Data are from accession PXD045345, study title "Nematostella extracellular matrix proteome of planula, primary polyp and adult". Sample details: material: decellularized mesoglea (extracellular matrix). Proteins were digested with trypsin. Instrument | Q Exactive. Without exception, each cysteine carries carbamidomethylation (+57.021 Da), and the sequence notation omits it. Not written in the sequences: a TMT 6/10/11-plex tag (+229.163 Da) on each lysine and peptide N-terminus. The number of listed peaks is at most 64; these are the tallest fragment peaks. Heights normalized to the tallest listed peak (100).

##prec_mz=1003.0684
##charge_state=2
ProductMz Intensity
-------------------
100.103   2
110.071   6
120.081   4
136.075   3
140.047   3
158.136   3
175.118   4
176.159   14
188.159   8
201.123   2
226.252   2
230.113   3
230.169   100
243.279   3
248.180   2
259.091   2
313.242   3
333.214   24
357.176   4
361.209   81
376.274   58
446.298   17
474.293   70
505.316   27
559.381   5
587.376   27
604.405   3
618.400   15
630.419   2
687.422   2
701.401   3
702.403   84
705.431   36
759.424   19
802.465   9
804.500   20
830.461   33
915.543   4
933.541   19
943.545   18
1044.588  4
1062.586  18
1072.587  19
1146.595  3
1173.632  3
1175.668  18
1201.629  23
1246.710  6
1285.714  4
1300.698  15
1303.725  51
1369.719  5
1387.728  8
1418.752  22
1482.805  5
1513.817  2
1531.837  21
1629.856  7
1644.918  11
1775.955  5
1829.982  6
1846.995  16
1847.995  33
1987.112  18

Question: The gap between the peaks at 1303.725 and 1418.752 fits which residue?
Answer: Difference 115.027, in line with aspartate (D) (residue mass 115.027).

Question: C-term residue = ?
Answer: K (lysine).

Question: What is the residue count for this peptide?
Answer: The peptide has 14 residues.

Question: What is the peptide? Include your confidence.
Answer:
1) MIIDGALEEVSLEK (prob. 99%)

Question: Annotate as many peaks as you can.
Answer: y1 (376.274) | y2 (505.316) | y3 (618.400) | y4 (705.431) | y5 (804.500) | y6 (933.541) | y7 (1062.586) | y8 (1175.668) | y9 (1246.710) | y10 (1303.725) | y11 (1418.752) | y12 (1531.837) | y13 (1644.918) | b1 (361.209) | b2 (474.293) | b3 (587.376) | b4 (702.403) | b5 (759.424) | b6 (830.461) | b7 (943.545) | b8 (1072.587) | b9 (1201.629) | b10 (1300.698) | b11 (1387.728) | b13 (1629.856) | y4-H2O (687.422) | y10-H2O (1285.714) | y12-H2O (1513.817) | b11-H2O (1369.719) | b12-H2O (1482.805) | a1 (333.214) | a2 (446.298) | a3 (559.381) | a6 (802.465) | a8 (1044.588) | a9 (1173.632) | int SL (201.123) | int EE (259.091) | int IDGA (357.176) | cleaved tag (230.169)

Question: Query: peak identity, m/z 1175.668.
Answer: Assignment for m/z 1175.668: y8, i.e. the last 8 residues (LEEVSLEK), charge 1+.